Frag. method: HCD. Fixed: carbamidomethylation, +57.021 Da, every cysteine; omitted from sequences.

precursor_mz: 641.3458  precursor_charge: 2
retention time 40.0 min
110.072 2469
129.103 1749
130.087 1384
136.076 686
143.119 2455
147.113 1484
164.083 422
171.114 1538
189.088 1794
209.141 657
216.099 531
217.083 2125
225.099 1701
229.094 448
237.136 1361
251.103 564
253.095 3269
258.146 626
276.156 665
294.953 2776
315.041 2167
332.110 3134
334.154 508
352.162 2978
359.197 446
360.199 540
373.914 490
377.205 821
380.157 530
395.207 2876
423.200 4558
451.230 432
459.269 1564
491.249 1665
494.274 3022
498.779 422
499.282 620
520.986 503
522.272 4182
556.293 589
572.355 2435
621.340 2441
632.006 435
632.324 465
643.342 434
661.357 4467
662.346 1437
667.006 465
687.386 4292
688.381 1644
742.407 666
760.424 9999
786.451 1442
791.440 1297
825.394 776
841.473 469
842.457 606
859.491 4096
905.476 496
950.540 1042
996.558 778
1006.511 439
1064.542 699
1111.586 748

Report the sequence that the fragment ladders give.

The precursor is at m/z 641.3458, its charge is 2+, and its neutral mass is 1280.677 Da.

Beginning at water plus a proton (19.018), read the y ions from the C-terminus:
y1 147.113: +128.095 = K
y2 276.156: +129.043 = E
y3 377.205: +101.049 = T
y4 491.249: +114.044 = N
y6 661.357: +170.108 = a gap, perhaps A + V, or G + L/I
y7 760.424: +99.067 = V
y8 859.491: +99.067 = V
y9 996.558: +137.067 = H
y10 1111.586: +115.028 = D
From the final y ion to the whole peptide (MH+): 170.10 = a gap, perhaps A + V, or G + L/I

We read the b series from the N-terminus, starting from a proton (1.007):
b2 171.114: +170.107 = a gap, perhaps A + V, or G + L/I
b4 423.200: +252.086 = a gap, perhaps D + H
b5 522.272: +99.072 = V
b6 621.340: +99.068 = V
b8 791.440: +170.100 = a gap, perhaps A + V, or G + L/I
b9 905.476: +114.036 = N
Subtracting water and the last b ion from MH+: 358.20 = an open gap

Putting the steps together: [170.107 Da]DHVV[170.100 Da]NTEK. This is not a full sequence.

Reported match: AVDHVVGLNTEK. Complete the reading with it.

AV accounts for the 170.107 gap (calc. 170.106).
GL accounts for the 170.100 gap (calc. 170.106).
Peptide mass: 1280.672 Da (calculated).

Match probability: 99%
Labelled peaks: y1 = 147.113 | y2 = 276.156 | y3 = 377.205 | y4 = 491.249 | y6 = 661.357 | y7 = 760.424 | y8 = 859.491 | y9 = 996.558 | y9²⁺ = 498.779 | y10 = 1111.586 | y10²⁺ = 556.293 | b2 = 171.114 | b4 = 423.200 | b5 = 522.272 | b6 = 621.340 | b8 = 791.440 | b9 = 905.476 | y1-H2O = 129.103 | y1-NH3 = 130.087 | y3-H2O = 359.197 | y6-H2O = 643.342 | y7-H2O = 742.407 | y8-H2O = 841.473 | y8-NH3 = 842.457 | a2 = 143.119 | a3 = 258.146 | a4 = 395.207 | a5 = 494.274 | internal HV-CO = 209.141 | internal NT = 216.099 | internal DH-CO = 225.099 | internal HV = 237.136 | internal DH = 253.095 | internal VDH = 352.162 | internal VDHV = 451.230 | Imm-H = 110.072